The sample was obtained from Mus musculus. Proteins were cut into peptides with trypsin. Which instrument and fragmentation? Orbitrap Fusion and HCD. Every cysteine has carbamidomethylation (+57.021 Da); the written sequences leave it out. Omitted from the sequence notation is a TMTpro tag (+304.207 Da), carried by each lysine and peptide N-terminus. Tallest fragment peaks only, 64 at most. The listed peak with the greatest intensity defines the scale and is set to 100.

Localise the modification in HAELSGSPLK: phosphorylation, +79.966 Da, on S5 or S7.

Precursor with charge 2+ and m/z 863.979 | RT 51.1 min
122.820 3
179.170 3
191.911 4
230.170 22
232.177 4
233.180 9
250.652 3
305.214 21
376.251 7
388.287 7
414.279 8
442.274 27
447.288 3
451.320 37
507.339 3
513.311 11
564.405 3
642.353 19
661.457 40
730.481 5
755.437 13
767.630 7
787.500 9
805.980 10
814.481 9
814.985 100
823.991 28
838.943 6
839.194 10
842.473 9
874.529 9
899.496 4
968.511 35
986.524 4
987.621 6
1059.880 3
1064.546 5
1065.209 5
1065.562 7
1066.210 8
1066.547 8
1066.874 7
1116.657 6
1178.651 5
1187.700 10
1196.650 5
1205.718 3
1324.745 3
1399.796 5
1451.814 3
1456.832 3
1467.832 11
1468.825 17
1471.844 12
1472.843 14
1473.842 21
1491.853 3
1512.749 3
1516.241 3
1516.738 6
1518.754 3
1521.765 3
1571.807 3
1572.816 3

HAELSGS(ph)PLK, modified at S7. The site that agrees with b5 at 842.473 and b6 at 899.496 is S7 and not S5.

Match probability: 99%
Peak identities: 451.320 y1; 564.405 y2; 661.457 y3; 442.274 b1; 513.311 b2; 642.353 b3; 755.437 b4; 842.473 b5; 899.496 b6; 730.481 y4-98; 787.500 y5-98; 874.529 y6-98; 987.621 y7-98; 1116.657 y8-98; 1187.700 y9-98; 968.511 b7-98; 1065.562 b8-98; 1178.651 b9-98; 414.279 a1; 814.985 precursor-98(2+); 305.214 cleaved tag